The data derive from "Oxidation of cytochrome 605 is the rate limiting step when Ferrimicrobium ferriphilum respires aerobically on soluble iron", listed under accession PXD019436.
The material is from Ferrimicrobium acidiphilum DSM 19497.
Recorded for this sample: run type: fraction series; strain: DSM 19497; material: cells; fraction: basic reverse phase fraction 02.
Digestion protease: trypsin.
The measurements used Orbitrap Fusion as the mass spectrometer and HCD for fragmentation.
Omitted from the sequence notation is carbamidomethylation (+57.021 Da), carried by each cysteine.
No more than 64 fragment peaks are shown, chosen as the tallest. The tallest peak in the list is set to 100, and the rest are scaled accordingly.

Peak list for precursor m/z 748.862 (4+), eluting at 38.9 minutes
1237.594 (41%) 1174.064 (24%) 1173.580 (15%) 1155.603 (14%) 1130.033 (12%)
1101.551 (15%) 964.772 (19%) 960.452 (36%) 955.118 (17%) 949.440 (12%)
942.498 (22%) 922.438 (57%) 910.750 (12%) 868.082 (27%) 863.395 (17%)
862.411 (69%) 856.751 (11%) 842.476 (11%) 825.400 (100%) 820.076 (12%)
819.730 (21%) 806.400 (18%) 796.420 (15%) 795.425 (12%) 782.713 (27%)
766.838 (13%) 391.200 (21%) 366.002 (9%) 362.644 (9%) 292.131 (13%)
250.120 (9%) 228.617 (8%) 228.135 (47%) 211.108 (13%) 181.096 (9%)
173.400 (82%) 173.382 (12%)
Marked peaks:
y7 795.43
y8 942.50
y10 1155.60
y18(2+) 1101.55
y19(2+) 1130.03
y20(2+) 1173.58
y20(3+) 782.71
y21(3+) 806.40
y22(2+) 1237.59
y22(3+) 825.40
y23(3+) 868.08
y24(3+) 922.44
y25(3+) 960.45
b2 228.14
b3 391.20
b25(3+) 949.44
b2-NH3 211.11
int. YQ 292.13
Shortlist:
* INYQGASGNENFNKYHNVFSSFEVVK - 90%
Modified residues: none; Elemental formula: C135H194N36O42; Intensity explained: 57%; Bonds covered: 12 of 25; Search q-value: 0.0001; Species: Ferrimicrobium acidiphilum; Stretches of unproven order: N9-H16, N17-V18, S20-V25